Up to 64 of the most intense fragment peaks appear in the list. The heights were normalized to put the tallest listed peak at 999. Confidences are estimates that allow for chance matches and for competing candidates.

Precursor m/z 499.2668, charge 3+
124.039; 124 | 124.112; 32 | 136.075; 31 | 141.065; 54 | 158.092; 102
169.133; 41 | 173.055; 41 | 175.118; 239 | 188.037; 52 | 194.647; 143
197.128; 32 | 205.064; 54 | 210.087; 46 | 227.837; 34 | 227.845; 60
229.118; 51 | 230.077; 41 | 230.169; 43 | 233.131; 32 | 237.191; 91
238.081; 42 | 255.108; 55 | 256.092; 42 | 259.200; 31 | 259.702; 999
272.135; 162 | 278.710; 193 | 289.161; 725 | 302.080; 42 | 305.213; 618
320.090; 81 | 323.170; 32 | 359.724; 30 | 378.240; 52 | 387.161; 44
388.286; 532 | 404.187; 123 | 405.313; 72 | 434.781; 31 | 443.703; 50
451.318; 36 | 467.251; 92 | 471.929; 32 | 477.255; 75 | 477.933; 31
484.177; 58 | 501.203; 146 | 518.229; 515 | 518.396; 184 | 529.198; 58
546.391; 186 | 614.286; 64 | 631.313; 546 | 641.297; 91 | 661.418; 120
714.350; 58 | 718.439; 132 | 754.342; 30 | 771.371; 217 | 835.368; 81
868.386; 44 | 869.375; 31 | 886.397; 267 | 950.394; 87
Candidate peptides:
* K(+304.21)IDGM(+15.99)LNDNR 0.85
* (+304.21)-KIDGM(+15.99)LNDNR 0.10
Modifications: a TMTpro tag on K1 and oxidation on M5
Molecular formula: C55[13C]7H107N17[15N]2O21S
Monoisotopic mass: 1494.7785 Da
Precursor error: +0.0 ppm
Explained intensity: 59%
Bond coverage: 8 of 9
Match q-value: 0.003
Species: Homo sapiens
What each peak is for the first candidate: 158.092 -> y1-NH3, 173.055 -> int(DG), 175.118 -> y1, 205.064 -> int(GM(+15.99)), 229.118 -> int(ID), 230.077 -> int(ND), 272.135 -> y2-NH3, 289.161 -> y2, 305.213 -> cleaved tag, 320.090 -> int(DGM(+15.99)), 359.724 -> b4²⁺, 387.161 -> y3-NH3, 404.187 -> y3, 405.313 -> a1, 477.933 -> parent-CH4SO³⁺, 501.203 -> y4-NH3, 518.229 -> y4, 518.396 -> a2, 546.391 -> b2, 614.286 -> y5-NH3, 631.313 -> y5, 661.418 -> b3, 714.350 -> y6-CH4SO, 718.439 -> b4, 771.371 -> y7-CH4SO, 835.368 -> y7, 886.397 -> y8-CH4SO, 950.394 -> y8

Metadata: The sample was sourced from Homo sapiens. Sample details: method: TMTpro 18-plex, Orbitrap HCD MS2. Enzyme: trypsin. The peptide ions were fragmented by HCD.